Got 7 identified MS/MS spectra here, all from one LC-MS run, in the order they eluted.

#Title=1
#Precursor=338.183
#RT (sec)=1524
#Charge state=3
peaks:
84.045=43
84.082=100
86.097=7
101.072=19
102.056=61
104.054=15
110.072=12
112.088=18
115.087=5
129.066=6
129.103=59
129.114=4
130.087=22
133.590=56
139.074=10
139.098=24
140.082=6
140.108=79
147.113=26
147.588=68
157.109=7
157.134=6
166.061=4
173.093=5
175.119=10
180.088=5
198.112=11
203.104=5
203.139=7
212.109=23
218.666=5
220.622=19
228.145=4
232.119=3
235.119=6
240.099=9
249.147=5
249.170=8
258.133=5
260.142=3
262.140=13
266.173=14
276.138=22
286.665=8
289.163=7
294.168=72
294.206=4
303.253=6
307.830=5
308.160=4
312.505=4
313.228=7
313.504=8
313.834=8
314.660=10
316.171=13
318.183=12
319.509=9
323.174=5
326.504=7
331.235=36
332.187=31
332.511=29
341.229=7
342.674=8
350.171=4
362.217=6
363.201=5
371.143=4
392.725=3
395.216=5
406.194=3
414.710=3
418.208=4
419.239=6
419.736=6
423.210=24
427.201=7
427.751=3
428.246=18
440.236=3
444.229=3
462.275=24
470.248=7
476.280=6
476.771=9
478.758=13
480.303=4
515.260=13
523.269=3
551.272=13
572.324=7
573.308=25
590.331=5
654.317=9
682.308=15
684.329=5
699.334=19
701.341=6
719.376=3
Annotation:
| m/z | ion |
|---|---|
| 147.113 | y1+ +K |
| 331.235 | y2+ +K[+56.0262] |
| 462.275 | y3+ +M |
| 590.331 | y4+ +Q |
| 719.376 | y5+ +E |
| 294.168 | b2+ +RH |
| 147.588 | b2++ |
| 423.210 | b3+ +E |
| 212.109 | b3++ |
| 551.272 | b4+ +Q |
| 276.138 | b4++ |
| 682.308 | b5+ +M |
| 129.103 | y1-H2O+ |
| 130.087 | y1-NH3+ |
| 572.324 | y4-H2O+ |
| 573.308 | y4-NH3+ |
| 139.074 | b2-NH3++ |
| 203.104 | b3-H2O++ |
| 129.114 | a1+ |
| 266.173 | a2+ |
| 395.216 | a3+ |
| 654.317 | a5+ |
| 332.511 | parent-NH3+++ |
| 444.229 | internal QMK[+56.0262] |
| 84.045 | E-H2O immonium |
| 84.082 | K-NH3 immonium |
| 101.072 | Q immonium |
| 102.056 | E immonium |
| 104.054 | M immonium |
| 110.072 | H immonium |
| 112.088 | R-NH3 immonium |
Interpretation: RHEQMK[+56.0262]K 0.90
Modified residues: propionylation on K6

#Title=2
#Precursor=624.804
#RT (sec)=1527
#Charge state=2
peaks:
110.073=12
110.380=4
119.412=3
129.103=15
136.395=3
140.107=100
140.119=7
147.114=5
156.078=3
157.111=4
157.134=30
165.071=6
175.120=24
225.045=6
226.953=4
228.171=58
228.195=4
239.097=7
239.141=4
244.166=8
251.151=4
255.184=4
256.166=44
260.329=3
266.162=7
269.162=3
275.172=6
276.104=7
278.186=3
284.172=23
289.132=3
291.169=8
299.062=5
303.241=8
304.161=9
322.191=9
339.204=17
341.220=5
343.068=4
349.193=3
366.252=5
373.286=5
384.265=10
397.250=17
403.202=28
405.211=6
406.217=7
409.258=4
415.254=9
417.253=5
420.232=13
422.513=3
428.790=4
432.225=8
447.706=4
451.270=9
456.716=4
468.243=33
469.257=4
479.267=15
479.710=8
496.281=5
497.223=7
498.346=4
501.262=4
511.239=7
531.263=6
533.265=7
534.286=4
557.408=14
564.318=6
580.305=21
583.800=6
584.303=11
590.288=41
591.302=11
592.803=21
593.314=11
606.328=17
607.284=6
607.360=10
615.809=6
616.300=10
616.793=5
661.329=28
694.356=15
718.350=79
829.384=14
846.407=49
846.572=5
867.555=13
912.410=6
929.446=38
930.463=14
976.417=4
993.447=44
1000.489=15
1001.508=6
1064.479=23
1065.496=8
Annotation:
| m/z | ion |
|---|---|
| 175.120 | y1+ +R |
| 304.161 | y2+ +E |
| 432.225 | y3+ +Q |
| 533.265 | y4+ +T |
| 590.288 | y5+ +G |
| 661.329 | y6+ +A |
| 718.350 | y7+ +G |
| 846.407 | y8+ +Q |
| 993.447 | y9+ +M[+15.9949] |
| 497.223 | y9++ |
| 1064.479 | y10+ +A |
| 256.166 | b2+ +K[+56.0262]A |
| 403.202 | b3+ +M[+15.9949] |
| 531.263 | b4+ +Q |
| 829.384 | y8-NH3+ |
| 929.446 | y9-CH4SO+ |
| 976.417 | y9-NH3+ |
| 1000.489 | y10-CH4SO+ |
| 239.141 | b2-NH3+ |
| 339.204 | b3-CH4SO+ |
| 157.134 | a1+ |
| 228.171 | a2+ |
| 592.803 | parent-CH4SO++ |
| 615.809 | parent-H2O++ |
| 616.300 | parent-NH3++ |
| 276.104 | internal M[+15.9949]Q |
Interpretation: K[+56.0262]AM[+15.9949]QGAGTQER 0.90
Modified residues: propionylation on K1 and oxidation on M3

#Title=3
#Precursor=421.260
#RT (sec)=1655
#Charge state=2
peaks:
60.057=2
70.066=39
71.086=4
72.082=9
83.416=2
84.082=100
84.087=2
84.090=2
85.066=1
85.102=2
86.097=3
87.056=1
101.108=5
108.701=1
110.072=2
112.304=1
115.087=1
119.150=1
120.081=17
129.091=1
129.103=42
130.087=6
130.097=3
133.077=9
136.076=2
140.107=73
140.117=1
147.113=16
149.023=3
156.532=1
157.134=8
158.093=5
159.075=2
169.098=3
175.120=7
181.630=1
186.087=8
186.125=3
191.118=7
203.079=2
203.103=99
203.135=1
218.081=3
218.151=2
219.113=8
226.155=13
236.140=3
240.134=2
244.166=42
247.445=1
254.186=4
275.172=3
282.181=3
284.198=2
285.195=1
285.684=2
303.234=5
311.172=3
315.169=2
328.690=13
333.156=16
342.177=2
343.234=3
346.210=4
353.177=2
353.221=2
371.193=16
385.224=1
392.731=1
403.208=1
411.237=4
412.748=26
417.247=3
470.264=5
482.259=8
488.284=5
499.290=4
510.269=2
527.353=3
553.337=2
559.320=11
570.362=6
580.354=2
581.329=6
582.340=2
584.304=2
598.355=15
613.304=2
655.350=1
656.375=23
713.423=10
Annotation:
| m/z | ion |
|---|---|
| 147.113 | y1+ +K |
| 244.166 | y2+ +P |
| 343.234 | y3+ +V |
| 527.353 | y4+ +K[+56.0262] |
| 713.423 | y6+ +GE |
| 186.125 | b2+ +KG |
| 315.169 | b3+ +E |
| 499.290 | b4+ +K[+56.0262] |
| 598.355 | b5+ +V |
| 129.103 | y1-H2O+ |
| 130.087 | y1-NH3+ |
| 226.155 | y2-H2O+ |
| 169.098 | b2-NH3+ |
| 482.259 | b4-NH3+ |
| 580.354 | b5-H2O+ |
| 581.329 | b5-NH3+ |
| 101.108 | a1+ |
| 570.362 | a5+ |
| 412.748 | parent-NH3++ |
| 371.193 | internal GEK[+56.0262] |
| 470.264 | internal GEK[+56.0262]V |
| 70.066 | P immonium |
| 72.082 | V immonium |
| 84.082 | K-NH3 immonium |
Interpretation: KGEK[+56.0262]VPK 0.90
Modified residues: propionylation on K4

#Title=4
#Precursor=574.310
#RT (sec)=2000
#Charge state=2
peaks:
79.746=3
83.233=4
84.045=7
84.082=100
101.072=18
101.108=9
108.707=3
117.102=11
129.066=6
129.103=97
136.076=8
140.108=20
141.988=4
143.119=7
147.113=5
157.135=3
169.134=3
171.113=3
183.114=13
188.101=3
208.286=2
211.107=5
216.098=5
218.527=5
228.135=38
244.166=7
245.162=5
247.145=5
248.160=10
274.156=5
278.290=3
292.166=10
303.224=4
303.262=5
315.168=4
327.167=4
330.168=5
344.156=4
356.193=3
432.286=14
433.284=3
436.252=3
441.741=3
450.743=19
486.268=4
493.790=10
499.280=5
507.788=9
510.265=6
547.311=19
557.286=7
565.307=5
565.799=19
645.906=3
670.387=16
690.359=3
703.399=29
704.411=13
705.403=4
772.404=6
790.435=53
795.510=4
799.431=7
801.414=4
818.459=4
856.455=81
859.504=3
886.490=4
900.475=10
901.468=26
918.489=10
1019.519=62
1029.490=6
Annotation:
| m/z | ion |
|---|---|
| 330.168 | y3+ +PVD |
| 486.268 | y4+ +R |
| 670.387 | y5+ +K[+56.0262] |
| 799.431 | y6+ +E |
| 856.455 | y7+ +G |
| 1019.519 | y8+ +Y |
| 510.265 | y8++ |
| 292.166 | b2+ +KY |
| 818.459 | b6+ |
| 507.788 | b8++ +PV |
| 274.156 | b2-H2O+ |
| 801.414 | b6-NH3+ |
| 499.280 | b8-NH3++ |
| 101.108 | a1+ |
| 565.307 | parent-H2O++ |
| 565.799 | parent-NH3++ |
| 84.045 | E-H2O immonium |
| 84.082 | K-NH3 immonium |
| 136.076 | Y immonium |
Interpretation: KYGEK[+56.0262]RPVD 0.90
Modified residues: propionylation on K5

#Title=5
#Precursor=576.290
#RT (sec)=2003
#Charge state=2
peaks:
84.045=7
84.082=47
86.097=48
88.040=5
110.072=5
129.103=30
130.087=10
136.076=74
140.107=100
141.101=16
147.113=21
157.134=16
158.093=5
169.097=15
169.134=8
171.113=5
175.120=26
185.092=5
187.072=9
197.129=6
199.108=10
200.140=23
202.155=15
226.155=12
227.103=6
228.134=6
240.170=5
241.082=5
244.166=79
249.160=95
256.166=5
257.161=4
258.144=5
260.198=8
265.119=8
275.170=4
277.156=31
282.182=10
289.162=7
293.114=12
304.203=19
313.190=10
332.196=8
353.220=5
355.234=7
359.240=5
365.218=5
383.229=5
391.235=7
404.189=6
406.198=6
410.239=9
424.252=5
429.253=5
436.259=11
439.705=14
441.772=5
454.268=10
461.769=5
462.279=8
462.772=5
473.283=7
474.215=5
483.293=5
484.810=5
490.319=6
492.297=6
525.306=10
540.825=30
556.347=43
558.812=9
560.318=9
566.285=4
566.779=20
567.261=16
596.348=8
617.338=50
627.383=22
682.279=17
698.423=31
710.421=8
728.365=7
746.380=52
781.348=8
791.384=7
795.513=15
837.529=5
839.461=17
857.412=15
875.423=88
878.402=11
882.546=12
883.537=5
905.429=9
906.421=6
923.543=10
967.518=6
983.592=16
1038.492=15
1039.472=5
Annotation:
| m/z | ion |
|---|---|
| 175.120 | y1+ +R |
| 359.240 | y2+ +K[+56.0262] |
| 473.283 | y3+ +N |
| 560.318 | y4+ +S |
| 617.338 | y5+ +G |
| 746.380 | y6+ +E |
| 875.423 | y7+ +E |
| 1038.492 | y8+ +Y |
| 277.156 | b2+ +LY |
| 406.198 | b3+ +E |
| 158.093 | y1-NH3+ |
| 728.365 | y6-H2O+ |
| 857.412 | y7-H2O+ |
| 249.160 | a2+ |
| 84.045 | E-H2O immonium |
| 86.097 | L/I immonium |
| 136.076 | Y immonium |
Interpretation: LYEEGSNK[+56.0262]R 0.90
Modified residues: propionylation on K8

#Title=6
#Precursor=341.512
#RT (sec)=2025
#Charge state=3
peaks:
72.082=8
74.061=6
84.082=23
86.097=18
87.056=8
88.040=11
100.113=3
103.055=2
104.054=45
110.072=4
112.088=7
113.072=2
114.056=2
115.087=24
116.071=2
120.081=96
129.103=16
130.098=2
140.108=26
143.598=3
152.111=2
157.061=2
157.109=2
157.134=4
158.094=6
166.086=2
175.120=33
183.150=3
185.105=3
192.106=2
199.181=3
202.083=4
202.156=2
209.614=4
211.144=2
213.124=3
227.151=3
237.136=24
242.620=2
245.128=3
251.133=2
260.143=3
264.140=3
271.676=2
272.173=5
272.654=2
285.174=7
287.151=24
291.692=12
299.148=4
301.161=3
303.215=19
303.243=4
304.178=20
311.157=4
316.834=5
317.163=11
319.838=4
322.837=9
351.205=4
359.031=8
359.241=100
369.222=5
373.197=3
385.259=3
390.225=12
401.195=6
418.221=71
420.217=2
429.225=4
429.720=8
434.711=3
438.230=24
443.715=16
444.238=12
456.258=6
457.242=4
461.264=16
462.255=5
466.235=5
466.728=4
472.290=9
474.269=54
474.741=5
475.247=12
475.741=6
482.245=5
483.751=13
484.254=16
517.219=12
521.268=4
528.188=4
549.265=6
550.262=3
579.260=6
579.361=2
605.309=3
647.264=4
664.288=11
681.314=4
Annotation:
| m/z | ion |
|---|---|
| 175.120 | y1+ +R |
| 359.241 | y2+ +K[+56.0262] |
| 474.269 | y3+ +D |
| 605.309 | y4+ +M |
| 438.230 | y6++ +RN |
| 304.178 | b2+ +FR |
| 418.221 | b3+ +N |
| 209.614 | b3++ |
| 549.265 | b4+ +M |
| 664.288 | b5+ +D |
| 157.109 | y1-H2O+ |
| 158.094 | y1-NH3+ |
| 456.258 | y3-H2O+ |
| 457.242 | y3-NH3+ |
| 429.225 | y6-H2O++ |
| 429.720 | y6-NH3++ |
| 287.151 | b2-NH3+ |
| 401.195 | b3-NH3+ |
| 647.264 | b5-NH3+ |
| 390.225 | a3+ |
| 521.268 | a4+ |
| 517.219 | internal RNMD |
| 87.056 | N immonium |
| 88.040 | D immonium |
| 104.054 | M immonium |
| 112.088 | R-NH3 immonium |
| 120.081 | F immonium |
Interpretation: FRNMDK[+56.0262]R 0.90
Modified residues: propionylation on K6

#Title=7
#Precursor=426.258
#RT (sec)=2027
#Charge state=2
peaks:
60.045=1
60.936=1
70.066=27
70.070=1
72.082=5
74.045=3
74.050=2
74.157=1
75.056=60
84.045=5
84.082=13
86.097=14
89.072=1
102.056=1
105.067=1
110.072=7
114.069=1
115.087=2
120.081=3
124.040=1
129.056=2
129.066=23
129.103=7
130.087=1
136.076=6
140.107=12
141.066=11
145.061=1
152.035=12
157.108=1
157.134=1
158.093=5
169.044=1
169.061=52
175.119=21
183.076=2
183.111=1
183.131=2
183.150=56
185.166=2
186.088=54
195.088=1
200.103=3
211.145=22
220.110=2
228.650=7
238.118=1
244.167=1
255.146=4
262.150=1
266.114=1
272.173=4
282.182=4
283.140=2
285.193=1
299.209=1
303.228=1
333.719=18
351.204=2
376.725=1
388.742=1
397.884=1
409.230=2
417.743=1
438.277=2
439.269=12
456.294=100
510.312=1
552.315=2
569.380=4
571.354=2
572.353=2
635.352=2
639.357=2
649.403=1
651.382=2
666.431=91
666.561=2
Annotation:
| m/z | ion |
|---|---|
| 175.119 | y1+ +R |
| 456.294 | y3+ +PK[+56.0262] |
| 569.380 | y4+ +I |
| 285.193 | y4++ |
| 666.431 | y5+ +P |
| 333.719 | y5++ |
| 186.088 | b2+ +GQ |
| 283.140 | b3+ +P |
| 157.108 | y1-H2O+ |
| 439.269 | y3-NH3+ |
| 649.403 | y5-NH3+ |
| 169.061 | b2-NH3+ |
| 266.114 | b3-NH3+ |
| 158.093 | a2+ |
| 255.146 | a3+ |
| 417.743 | parent-NH3++ |
| 183.150 | internal PI-CO |
| 211.145 | internal PI |
| 282.182 | internal PK[+56.0262] |
| 70.066 | P immonium |
| 84.045 | Q-NH3 immonium |
| 86.097 | L/I immonium |
Interpretation: GQPIPK[+56.0262]R 0.85
Modified residues: propionylation on K6

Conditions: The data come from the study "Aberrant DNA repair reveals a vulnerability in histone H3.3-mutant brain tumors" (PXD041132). Sample organism: Homo sapiens. The study asks how pediatric glioma histone H3.3 mutations (K27M, G34R, G34V) affect histone modifications alongside aberrant DNA repair. U2OS cells expressing SNAP-tagged wild-type or mutant H3.3 were extracted, and histone bands were profiled for post-translational modifications by label-free LC-MS/MS, with solvent blanks included. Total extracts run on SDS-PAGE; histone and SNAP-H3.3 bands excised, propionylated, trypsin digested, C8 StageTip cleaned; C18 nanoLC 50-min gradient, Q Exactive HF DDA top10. Sample details: strain: U2OS; material: cells (histone gel bands from total extract). The proteins underwent trypsin digestion. Spectra from Q Exactive HF, fragmentation method HCD.